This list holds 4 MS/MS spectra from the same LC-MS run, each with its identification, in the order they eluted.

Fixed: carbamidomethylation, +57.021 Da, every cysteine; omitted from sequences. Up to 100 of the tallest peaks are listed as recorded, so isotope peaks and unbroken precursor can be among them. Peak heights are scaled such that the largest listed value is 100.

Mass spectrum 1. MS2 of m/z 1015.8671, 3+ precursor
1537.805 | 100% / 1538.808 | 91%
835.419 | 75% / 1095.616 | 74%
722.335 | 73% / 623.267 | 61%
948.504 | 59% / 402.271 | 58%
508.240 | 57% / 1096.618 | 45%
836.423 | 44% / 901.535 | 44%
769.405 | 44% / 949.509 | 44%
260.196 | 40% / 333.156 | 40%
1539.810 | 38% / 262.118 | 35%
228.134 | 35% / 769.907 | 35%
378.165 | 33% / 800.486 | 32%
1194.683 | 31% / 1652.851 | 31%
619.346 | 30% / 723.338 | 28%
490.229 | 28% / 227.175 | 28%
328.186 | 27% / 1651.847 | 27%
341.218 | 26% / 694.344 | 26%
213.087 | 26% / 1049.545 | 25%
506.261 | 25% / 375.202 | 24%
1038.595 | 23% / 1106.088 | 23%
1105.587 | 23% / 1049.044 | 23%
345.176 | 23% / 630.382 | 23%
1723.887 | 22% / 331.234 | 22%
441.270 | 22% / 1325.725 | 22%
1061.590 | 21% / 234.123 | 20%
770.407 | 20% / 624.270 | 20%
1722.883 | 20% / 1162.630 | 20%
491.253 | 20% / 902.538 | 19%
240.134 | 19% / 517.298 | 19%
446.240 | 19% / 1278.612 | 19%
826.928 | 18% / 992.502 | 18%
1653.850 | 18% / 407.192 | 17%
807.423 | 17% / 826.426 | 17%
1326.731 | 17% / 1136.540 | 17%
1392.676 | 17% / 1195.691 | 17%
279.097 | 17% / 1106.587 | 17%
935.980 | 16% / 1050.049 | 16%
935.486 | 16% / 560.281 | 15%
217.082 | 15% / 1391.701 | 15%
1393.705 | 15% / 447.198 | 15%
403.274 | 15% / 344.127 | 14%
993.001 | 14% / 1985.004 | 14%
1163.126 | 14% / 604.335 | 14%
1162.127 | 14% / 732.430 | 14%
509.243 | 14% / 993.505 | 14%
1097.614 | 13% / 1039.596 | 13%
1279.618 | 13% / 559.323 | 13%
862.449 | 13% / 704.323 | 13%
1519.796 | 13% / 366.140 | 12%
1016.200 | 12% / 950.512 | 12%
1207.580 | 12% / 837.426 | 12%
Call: SEKYDVIIINFANPDMVGHTGILDAAIK picked at isotope +1
Est. probability: 99%
Competing matches: nothing close
Bonds covered: 23 of 27
Measured neutral mass: 3044.579 Da (M+1 peak)
Peak labels:
internal PD: 213.087
b2+: 217.082
internal II: 227.175
internal IN: 228.134
internal NF-CO: 234.123
y2+: 260.196
internal NF: 262.118
internal YD: 279.097
internal DVI: 328.186
y3+: 331.234
internal NFA: 333.156
internal IIN: 341.218
internal PDM: 344.127
b3+: 345.176
internal INF: 375.202
internal YDV: 378.165
y4+: 402.271
y4+ 13C: 403.274
internal KYD: 407.192
internal DVII: 441.270
internal INFA: 446.240
internal NFAN: 447.198
b4-H2O+: 490.229
internal YDVI: 491.253
internal KYDV: 506.261
b4+: 508.240
b4+ 13C: 509.243
y5+: 517.298
b5+: 623.267
b5+ 13C: 624.270
y6+: 630.382
a6+: 694.344
b6-H2O+: 704.323
b6+: 722.335
b6+ 13C: 723.338
y15++: 769.405
y15++ 13C: 769.907
y15++ 13C2: 770.407
y8+: 800.486
a7+: 807.423
y16++: 826.426
y16++ 13C: 826.928
b7+: 835.419
b7+ 13C: 836.423
b7+ 13C2: 837.426
y9+: 901.535
y9+ 13C: 902.538
y18++: 935.486
y18++ 13C: 935.980
b8+: 948.504
b8+ 13C: 949.509
b8+ 13C2: 950.512
y19++: 992.502
y19++ 13C: 993.001
y19++ 13C2: 993.505
y10+: 1038.595
y10+ 13C: 1039.596
y20++: 1049.044
y20++ 13C: 1049.545
y20++ 13C2: 1050.049
b9+: 1061.590
y11+: 1095.616
y11+ 13C: 1096.618
y11+ 13C2: 1097.614
y21++: 1105.587
y21++ 13C: 1106.088
y21++ 13C2: 1106.587
y22++: 1162.127
y22++ 13C: 1162.630
y22++ 13C2: 1163.126
y12+: 1194.683
y12+ 13C: 1195.691
y13+: 1325.725
y13+ 13C: 1326.731
y15-H2O+: 1519.796
y15+: 1537.805
y15+ 13C: 1538.808
y15+ 13C2: 1539.810
y16+: 1651.847
y16+ 13C: 1652.851
y16+ 13C2: 1653.850
y17+: 1722.883
y17+ 13C: 1723.887

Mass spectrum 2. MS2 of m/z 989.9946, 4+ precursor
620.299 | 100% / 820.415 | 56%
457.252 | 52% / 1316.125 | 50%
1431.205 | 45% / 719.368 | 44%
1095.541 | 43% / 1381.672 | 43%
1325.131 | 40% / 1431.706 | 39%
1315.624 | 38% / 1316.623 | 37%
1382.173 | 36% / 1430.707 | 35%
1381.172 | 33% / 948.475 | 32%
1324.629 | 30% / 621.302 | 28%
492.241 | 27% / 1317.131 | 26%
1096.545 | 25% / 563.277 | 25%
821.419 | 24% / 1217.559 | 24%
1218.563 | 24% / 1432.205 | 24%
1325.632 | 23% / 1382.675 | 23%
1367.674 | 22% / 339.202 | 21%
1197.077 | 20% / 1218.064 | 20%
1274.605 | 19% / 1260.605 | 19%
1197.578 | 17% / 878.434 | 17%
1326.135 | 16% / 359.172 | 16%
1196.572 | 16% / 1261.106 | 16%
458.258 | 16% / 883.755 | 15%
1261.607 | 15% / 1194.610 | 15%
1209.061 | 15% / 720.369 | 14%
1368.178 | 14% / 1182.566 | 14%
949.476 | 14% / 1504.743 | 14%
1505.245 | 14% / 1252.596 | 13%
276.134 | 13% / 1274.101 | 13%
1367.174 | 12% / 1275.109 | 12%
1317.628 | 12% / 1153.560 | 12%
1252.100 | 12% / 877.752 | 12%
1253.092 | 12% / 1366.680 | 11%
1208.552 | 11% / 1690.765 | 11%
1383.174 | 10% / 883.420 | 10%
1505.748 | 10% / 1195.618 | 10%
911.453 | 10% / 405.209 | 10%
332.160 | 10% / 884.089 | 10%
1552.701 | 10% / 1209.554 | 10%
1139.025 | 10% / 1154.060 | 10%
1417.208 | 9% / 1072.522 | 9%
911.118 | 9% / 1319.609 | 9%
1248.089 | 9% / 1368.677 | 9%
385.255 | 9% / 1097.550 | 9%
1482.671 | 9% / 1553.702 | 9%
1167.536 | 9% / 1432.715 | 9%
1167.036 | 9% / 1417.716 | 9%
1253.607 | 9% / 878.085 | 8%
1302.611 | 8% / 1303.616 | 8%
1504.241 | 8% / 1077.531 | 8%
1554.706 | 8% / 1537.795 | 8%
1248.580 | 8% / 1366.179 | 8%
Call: IDEEGERIPLTICDYDREAGTITIVFQTVGASTER picked at isotope +2
Est. probability: 99%
Competing matches: nothing close
Bonds covered: 13 of 34
Measured neutral mass: 3955.949 Da (M+2 peak)
Peak labels:
internal FQ: 276.134
y3+: 405.209
y4+: 492.241
y5+: 563.277
y6+: 620.299
y6+ 13C: 621.302
y7+: 719.368
y7+ 13C: 720.369
y8+: 820.415
y8+ 13C: 821.419
b23+++: 883.420
b23+++ 13C: 883.755
b23+++ 13C2: 884.089
y9+: 948.475
y9+ 13C: 949.476
y10-H2O+: 1077.531
y10+: 1095.541
y10+ 13C: 1096.545
y10+ 13C2: 1097.550
b20++: 1167.036
b20++ 13C: 1167.536
y11+: 1194.610
y11+ 13C: 1195.618
b21-H2O++: 1208.552
b21-H2O++ 13C: 1209.061
b21-H2O++ 13C2: 1209.554
b21++: 1217.559
b21++ 13C: 1218.064
b21++ 13C2: 1218.563
b22++: 1274.101
b22++ 13C: 1274.605
b22++ 13C2: 1275.109
b23-H2O++: 1315.624
b23-H2O++ 13C: 1316.125
b23-H2O++ 13C2: 1316.623
b23-H2O++ 13C3: 1317.131
b23++: 1324.629
b23++ 13C: 1325.131
b23++ 13C2: 1325.632
b23++ 13C3: 1326.135
b24++: 1381.172
b24++ 13C: 1381.672
b24++ 13C2: 1382.173
b24++ 13C3: 1382.675
b25++: 1430.707
b25++ 13C: 1431.205
b25++ 13C2: 1431.706
b25++ 13C3: 1432.205
b26++: 1504.241
b26++ 13C: 1504.743
b26++ 13C2: 1505.245
b26++ 13C3: 1505.748

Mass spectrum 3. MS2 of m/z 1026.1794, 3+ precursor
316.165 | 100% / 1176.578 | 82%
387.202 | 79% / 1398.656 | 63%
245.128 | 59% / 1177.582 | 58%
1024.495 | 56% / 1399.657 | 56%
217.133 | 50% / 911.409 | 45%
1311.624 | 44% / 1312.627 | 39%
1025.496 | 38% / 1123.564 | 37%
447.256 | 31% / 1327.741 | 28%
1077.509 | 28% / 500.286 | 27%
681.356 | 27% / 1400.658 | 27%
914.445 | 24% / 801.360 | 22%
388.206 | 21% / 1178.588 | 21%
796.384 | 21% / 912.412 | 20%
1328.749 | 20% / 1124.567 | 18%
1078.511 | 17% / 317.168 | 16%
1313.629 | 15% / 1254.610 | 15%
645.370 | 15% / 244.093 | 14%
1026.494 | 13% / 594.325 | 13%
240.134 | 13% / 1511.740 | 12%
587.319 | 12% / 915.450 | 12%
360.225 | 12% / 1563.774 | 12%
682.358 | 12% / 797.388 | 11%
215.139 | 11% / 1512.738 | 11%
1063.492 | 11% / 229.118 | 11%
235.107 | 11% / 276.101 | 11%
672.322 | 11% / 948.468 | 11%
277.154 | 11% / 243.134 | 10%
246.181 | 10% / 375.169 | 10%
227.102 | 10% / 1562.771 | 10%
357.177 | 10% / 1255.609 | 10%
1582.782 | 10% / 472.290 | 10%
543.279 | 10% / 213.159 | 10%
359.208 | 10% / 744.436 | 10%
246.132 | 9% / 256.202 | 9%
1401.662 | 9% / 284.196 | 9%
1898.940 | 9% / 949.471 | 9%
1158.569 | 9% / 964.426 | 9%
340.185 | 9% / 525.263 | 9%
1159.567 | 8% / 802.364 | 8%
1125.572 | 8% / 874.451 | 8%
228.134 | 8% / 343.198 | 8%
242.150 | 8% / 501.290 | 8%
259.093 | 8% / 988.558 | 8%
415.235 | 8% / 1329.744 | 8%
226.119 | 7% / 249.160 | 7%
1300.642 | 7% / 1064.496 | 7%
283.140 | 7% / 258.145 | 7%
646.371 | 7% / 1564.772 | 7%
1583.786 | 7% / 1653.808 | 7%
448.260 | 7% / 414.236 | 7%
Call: IDGKEEEIYVPFAAISGMVLDDSFSNVK picked at isotope +3
Est. probability: 99%
Competing matches: nothing close
Bonds covered: 23 of 27
Measured neutral mass: 3075.516 Da (M+3 peak)
Peak labels:
internal VL: 213.159
internal EI-CO: 215.139
internal PF-CO: 217.133
b2+: 229.118
internal SF: 235.107
internal EI: 243.134
internal PF: 245.128
internal PF 13C: 246.132
y2+: 246.181
internal IY-CO: 249.160
a3+: 258.145
internal EE: 259.093
internal SGM: 276.101
internal IY: 277.154
internal PFA: 316.165
internal PFA 13C: 317.168
y3-NH3+: 343.198
y3+: 360.225
internal SGMV: 375.169
internal PFAA: 387.202
internal PFAA 13C: 388.206
b4+: 414.236
internal VPFA: 415.235
y4+: 447.256
y4+ 13C: 448.260
internal PFAAI: 500.286
internal PFAAI 13C: 501.290
b5-H2O+: 525.263
b5+: 543.279
internal PFAAIS: 587.319
y5+: 594.325
b6+: 672.322
y6+: 681.356
y6+ 13C: 682.358
y7+: 796.384
y7+ 13C: 797.388
b7+: 801.360
b7+ 13C: 802.364
y8+: 911.409
y8+ 13C: 912.412
b8+: 914.445
b8+ 13C: 915.450
y9+: 1024.495
y9+ 13C: 1025.496
y9+ 13C2: 1026.494
b9+: 1077.509
b9+ 13C: 1078.511
y10+: 1123.564
y10+ 13C: 1124.567
y10+ 13C2: 1125.572
b10-H2O+: 1158.569
b10-H2O+ 13C: 1159.567
b10+: 1176.578
b10+ 13C: 1177.582
b10+ 13C2: 1178.588
y11+: 1254.610
y11+ 13C: 1255.609
y12+: 1311.624
y12+ 13C: 1312.627
y12+ 13C2: 1313.629
y13+: 1398.656
y13+ 13C: 1399.657
y13+ 13C2: 1400.658
y13+ 13C3: 1401.662
y14+: 1511.740
y14+ 13C: 1512.738
b14+: 1562.771
b14+ 13C: 1563.774
b14+ 13C2: 1564.772
y15+: 1582.782
y15+ 13C: 1583.786
y16+: 1653.808

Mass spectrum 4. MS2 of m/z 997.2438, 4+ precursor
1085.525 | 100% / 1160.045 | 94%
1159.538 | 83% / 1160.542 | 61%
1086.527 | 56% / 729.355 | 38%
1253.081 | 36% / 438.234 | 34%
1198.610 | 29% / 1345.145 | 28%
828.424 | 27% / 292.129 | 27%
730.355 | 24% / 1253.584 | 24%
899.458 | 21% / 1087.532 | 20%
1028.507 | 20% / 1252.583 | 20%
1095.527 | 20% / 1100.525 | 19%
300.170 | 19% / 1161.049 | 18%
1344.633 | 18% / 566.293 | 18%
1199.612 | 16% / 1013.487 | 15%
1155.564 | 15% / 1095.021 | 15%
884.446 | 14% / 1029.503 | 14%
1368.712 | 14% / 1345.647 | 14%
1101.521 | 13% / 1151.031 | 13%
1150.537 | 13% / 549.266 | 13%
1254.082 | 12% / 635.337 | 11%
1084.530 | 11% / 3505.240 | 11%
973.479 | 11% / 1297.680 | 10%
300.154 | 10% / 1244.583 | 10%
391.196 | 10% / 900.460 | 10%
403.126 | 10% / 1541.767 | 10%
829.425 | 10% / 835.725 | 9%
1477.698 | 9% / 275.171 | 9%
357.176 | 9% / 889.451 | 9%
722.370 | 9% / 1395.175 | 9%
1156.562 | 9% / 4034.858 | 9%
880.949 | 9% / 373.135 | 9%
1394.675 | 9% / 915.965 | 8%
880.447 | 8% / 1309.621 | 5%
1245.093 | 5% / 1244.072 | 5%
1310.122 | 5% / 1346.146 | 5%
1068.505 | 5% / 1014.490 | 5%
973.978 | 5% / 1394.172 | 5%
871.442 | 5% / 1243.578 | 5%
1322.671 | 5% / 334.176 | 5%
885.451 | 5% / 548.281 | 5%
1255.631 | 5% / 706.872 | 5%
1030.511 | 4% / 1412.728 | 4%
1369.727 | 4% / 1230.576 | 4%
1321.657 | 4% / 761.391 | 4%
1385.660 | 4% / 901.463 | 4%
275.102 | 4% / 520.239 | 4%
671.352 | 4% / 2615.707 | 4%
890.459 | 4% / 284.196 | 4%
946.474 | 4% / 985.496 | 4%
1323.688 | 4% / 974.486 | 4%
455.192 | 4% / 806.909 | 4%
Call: EENIREITDKLAEAFADNEEWLAVLGEAVYQYQK picked at isotope +1
Est. probability: 99%
Competing matches: nothing close
Bonds covered: 25 of 33
Measured neutral mass: 3984.946 Da (M+1 peak)
Peak labels:
y2+: 275.171
internal LAV: 284.196
internal YQ: 292.129
internal LGE: 300.154
internal WL: 300.170
internal AVY: 334.176
internal ENI: 357.176
b3+: 373.135
internal VYQ: 391.196
y3+: 438.234
internal YQY: 455.192
y4-H2O+: 548.281
y4-NH3+: 549.266
y4+: 566.293
b11++: 671.352
b12++: 706.872
y5+: 729.355
y5+ 13C: 730.355
b14++: 806.909
y6+: 828.424
y6+ 13C: 829.425
b15-H2O++: 871.442
b15++: 880.447
b15++ 13C: 880.949
b7+: 884.446
b7+ 13C: 885.451
y7+: 899.458
y7+ 13C: 900.460
y7+ 13C2: 901.463
b16++: 915.965
b17++: 973.479
b17++ 13C: 973.978
b17++ 13C2: 974.486
b8+: 985.496
y8+: 1028.507
y8+ 13C: 1029.503
y8+ 13C2: 1030.511
y9-NH3+: 1068.505
y9+: 1085.525
y9+ 13C: 1086.527
y9+ 13C2: 1087.532
b19++: 1095.021
b19++ 13C: 1095.527
b9+: 1100.525
b9+ 13C: 1101.521
b20-H2O++: 1150.537
b20-H2O++ 13C: 1151.031
b20++: 1159.538
b20++ 13C: 1160.045
b20++ 13C2: 1160.542
b20++ 13C3: 1161.049
y10+: 1198.610
y10+ 13C: 1199.612
b21-H2O++: 1243.578
b21-H2O++ 13C: 1244.072
b21-H2O++ 13C2: 1244.583
b21-H2O++ 13C3: 1245.093
b21++: 1252.583
b21++ 13C: 1253.081
b21++ 13C2: 1253.584
b21++ 13C3: 1254.082
y11+: 1297.680
b23++: 1344.633
b23++ 13C: 1345.145
b23++ 13C2: 1345.647
b23++ 13C3: 1346.146
y12+: 1368.712
b24-NH3++: 1385.660
b24++: 1394.172
b24++ 13C: 1394.675
b24++ 13C2: 1395.175
b12+: 1412.728
b13+: 1541.767

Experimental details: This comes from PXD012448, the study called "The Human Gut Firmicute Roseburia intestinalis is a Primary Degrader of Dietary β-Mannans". Biological source: Roseburia intestinalis L1-82. Mid-exponential cultures; bead-beating lysis, TCA precipitation, SDS-PAGE cut into five slices, in-gel tryptic digestion, C18 ZipTip desalting; nanoLC-MS/MS on Q Exactive; MaxQuant label-free quantification. enzyme=trypsin. Spectra were recorded on Q Exactive using HCD fragmentation.